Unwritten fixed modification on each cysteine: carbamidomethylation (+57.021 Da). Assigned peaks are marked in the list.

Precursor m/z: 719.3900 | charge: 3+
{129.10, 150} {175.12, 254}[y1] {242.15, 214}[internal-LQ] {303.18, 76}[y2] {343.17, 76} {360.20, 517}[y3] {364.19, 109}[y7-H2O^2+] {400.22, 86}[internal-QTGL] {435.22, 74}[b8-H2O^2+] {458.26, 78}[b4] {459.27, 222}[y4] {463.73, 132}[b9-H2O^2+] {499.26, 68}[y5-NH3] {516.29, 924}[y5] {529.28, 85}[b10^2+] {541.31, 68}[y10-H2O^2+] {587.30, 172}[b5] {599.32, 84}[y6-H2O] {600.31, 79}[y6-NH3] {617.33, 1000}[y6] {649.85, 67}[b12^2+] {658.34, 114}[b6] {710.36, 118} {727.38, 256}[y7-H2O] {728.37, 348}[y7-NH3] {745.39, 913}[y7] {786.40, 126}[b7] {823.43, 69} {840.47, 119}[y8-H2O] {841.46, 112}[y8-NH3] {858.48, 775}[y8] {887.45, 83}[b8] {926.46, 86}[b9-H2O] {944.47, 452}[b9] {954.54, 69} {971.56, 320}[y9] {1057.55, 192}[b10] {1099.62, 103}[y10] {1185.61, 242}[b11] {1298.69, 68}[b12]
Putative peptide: KSELEAQTGLQILQTGVGQR (0.99)
Modifications: none | Monoisotopic mass: 2155.1597 Da | Precursor error: -5.3 ppm | Share of listed intensity explained: 95% | Neutral mass: 2155.148 Da

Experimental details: Source organism: Homo sapiens. Peptide fragmentation: HCD.